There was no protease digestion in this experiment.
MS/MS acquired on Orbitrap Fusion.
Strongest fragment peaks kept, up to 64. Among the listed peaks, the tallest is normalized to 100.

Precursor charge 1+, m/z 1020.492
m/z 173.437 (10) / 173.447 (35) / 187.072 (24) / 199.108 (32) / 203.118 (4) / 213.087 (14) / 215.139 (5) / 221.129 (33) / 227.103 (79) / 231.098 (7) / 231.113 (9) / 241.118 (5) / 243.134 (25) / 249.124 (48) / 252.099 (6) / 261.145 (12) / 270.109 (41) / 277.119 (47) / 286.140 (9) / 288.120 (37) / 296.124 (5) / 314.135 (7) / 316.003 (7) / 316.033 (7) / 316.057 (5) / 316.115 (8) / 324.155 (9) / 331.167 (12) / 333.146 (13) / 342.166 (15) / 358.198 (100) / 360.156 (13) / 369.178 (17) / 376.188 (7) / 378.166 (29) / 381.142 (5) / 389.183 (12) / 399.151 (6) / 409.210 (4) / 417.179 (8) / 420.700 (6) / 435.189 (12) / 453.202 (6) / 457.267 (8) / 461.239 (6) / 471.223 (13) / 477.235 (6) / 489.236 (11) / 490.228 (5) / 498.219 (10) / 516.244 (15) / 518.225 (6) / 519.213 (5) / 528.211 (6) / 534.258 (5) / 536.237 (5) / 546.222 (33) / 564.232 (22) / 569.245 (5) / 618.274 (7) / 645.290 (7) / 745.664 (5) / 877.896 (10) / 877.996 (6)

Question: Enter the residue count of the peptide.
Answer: It has 9 residues.

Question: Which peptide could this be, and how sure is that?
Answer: {"GETFEVPEI": "99%"}

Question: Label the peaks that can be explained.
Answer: 358.20 is y3, 288.12 is b3, 546.22 is b5-H2O, 378.17 is int. ETF, 243.13 is y2-H2O, 187.07 is b2, 564.23 is b5, 360.16 is int. ETF-H2O, 435.19 is b4, 261.15 is y2, 457.27 is y4, 417.18 is b4-H2O, 376.19 is int. FEV, 645.29 is b6-H2O, 477.24 is int. TFEV, 536.24 is a5

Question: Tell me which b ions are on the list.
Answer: b2, b3, b4 and b5.

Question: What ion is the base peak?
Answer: The peak at m/z 358.198 comes from y3, that is, the last 3 residues (PEI), charge 1+.